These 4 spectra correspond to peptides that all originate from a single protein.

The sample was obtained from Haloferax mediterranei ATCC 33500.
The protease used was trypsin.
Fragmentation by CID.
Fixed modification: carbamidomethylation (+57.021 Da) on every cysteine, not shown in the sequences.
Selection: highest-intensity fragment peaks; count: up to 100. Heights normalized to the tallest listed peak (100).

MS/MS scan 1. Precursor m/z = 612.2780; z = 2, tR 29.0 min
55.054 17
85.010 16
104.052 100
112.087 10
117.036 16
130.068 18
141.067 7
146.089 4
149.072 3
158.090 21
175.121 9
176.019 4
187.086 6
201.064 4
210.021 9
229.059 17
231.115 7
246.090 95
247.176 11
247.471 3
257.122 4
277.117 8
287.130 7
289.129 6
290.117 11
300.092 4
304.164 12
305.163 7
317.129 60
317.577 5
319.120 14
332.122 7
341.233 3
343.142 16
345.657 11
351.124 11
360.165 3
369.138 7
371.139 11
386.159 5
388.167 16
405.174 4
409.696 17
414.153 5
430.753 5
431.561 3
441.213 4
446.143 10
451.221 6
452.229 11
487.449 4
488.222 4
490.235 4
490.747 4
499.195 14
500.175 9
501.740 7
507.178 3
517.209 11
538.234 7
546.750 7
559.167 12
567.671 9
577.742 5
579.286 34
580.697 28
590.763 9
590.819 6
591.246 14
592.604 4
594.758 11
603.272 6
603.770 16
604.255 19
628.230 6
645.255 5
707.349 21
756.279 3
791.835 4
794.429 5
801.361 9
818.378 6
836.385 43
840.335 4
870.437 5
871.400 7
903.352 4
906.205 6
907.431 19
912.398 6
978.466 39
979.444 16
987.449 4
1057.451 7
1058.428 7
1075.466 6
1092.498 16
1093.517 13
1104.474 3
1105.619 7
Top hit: MNAAEQQFER
Probability correct: 0.99
Peak annotations:
175.121 → y1
304.164 → y2
579.286 → y4
707.349 → y5
836.385 → y6
907.431 → y7
978.466 → y8
1092.498 → y9
546.750 → y9++
246.090 → b2
317.129 → b3
388.167 → b4
517.209 → b5
645.255 → b6
158.090 → y1-NH3
287.130 → y2-NH3
345.657 → y5-NH3++
818.378 → y6-H2O
409.696 → y6-H2O++
1075.466 → y9-NH3
538.234 → y9-NH3++
371.139 → b4-NH3
499.195 → b5-H2O
500.175 → b5-NH3
628.230 → b6-NH3
903.352 → b8-NH3
289.129 → a3
603.272 → precursor-H2O++
603.770 → precursor-NH3++
277.117 → FE internal
104.052 → immonium M
112.087 → immonium R-NH3

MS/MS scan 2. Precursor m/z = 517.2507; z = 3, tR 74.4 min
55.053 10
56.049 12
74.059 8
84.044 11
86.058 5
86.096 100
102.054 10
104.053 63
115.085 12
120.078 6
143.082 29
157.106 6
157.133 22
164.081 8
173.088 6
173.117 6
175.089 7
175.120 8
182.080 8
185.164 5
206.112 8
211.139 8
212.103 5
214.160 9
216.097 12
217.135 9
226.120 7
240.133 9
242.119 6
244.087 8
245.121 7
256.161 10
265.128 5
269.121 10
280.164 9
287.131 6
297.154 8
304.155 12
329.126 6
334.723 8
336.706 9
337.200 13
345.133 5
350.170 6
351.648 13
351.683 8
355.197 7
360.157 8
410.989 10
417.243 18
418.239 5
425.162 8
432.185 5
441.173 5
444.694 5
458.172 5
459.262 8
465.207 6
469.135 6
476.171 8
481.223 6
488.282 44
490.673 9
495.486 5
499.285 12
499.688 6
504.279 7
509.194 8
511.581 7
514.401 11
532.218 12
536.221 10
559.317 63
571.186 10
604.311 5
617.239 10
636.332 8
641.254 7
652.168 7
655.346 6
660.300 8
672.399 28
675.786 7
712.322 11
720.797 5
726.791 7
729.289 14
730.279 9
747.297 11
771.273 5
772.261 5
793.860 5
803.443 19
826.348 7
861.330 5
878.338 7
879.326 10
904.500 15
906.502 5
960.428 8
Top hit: AAEMNETMLAALER
Probability correct: 0.99
Peak annotations:
175.120 → y1
417.243 → y3
488.282 → y4
559.317 → y5
280.164 → y5++
672.399 → y6
336.706 → y6++
803.443 → y7
904.500 → y8
143.082 → b2
747.297 → b7
878.338 → b8
287.131 → y2-NH3
729.289 → b7-H2O
730.279 → b7-NH3
115.085 → a2
511.581 → precursor-NH3+++
74.059 → immonium T
84.044 → immonium E-H2O
86.096 → immonium L/I
102.054 → immonium E
104.053 → immonium M

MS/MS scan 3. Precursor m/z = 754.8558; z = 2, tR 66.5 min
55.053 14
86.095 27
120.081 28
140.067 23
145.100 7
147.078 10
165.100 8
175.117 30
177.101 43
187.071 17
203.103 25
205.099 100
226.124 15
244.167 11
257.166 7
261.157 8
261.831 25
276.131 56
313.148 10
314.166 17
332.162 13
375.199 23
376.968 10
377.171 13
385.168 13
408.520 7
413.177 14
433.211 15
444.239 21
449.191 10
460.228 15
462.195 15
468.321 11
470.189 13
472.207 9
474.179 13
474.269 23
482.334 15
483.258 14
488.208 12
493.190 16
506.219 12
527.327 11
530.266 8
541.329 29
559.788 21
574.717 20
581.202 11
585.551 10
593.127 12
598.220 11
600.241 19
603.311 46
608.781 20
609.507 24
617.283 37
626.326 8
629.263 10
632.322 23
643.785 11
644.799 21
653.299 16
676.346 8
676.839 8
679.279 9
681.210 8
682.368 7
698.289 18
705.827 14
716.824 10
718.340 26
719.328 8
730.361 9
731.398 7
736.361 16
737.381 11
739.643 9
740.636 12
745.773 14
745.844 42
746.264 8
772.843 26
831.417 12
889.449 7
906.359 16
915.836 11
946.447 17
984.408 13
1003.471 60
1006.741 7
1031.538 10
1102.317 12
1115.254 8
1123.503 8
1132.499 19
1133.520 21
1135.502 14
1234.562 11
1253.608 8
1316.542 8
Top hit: GFATEGDIDEVAER
Probability correct: 0.90
Peak annotations:
175.117 → y1
375.199 → y3
474.269 → y4
603.311 → y5
718.340 → y6
831.417 → y7
946.447 → y8
1003.471 → y9
1132.499 → y10
617.283 → y11++
205.099 → b2
276.131 → b3
506.219 → b5
608.781 → y11-NH3++
643.785 → y12-H2O++
488.208 → b5-H2O
1316.542 → b13-H2O
177.101 → a2
745.844 → precursor-H2O++
86.095 → immonium L/I
120.081 → immonium F

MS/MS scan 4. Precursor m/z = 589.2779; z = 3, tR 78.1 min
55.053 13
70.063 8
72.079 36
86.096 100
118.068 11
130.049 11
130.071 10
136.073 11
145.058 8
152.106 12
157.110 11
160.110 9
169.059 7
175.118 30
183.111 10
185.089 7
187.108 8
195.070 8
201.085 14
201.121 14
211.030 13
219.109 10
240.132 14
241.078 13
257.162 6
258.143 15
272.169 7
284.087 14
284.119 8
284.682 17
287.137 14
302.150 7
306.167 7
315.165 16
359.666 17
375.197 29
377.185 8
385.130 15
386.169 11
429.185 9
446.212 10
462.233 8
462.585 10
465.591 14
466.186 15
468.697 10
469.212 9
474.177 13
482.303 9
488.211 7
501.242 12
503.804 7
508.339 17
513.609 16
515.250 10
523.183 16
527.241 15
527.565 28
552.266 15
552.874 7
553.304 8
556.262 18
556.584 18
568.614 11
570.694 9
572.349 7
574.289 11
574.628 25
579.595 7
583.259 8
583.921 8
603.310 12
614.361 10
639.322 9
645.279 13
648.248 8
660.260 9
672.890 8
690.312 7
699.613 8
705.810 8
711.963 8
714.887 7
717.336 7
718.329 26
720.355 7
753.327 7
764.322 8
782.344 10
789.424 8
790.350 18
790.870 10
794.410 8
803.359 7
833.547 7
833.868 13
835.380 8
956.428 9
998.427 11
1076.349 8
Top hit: (carb)-TLGFATEGDIDEVAER
Probability correct: 0.85
Alternatives: none of these, probability 0.15
Peak annotations:
175.118 → y1
375.197 → y3
603.310 → y5
718.329 → y6
359.666 → y6++
145.058 → b1
258.143 → b2
315.165 → b3
462.233 → b4
157.110 → y1-H2O
287.137 → y2-NH3
717.336 → y13-H2O++
240.132 → b2-H2O
72.079 → immonium V
86.096 → immonium L/I

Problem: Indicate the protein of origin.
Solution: Poly(3-hydroxyalkanoate) polymerase subunit PhaE (phaE, I3R9Z3).

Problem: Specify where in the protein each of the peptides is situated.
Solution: AAEMNETMLAALER (13-26), MNAAEQQFER (68-77), TLGFATEGDIDEVAER (141-156), GFATEGDIDEVAER (143-156).

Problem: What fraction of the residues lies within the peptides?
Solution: Residues covered: 40; residues in the protein: 182; coverage: 22%.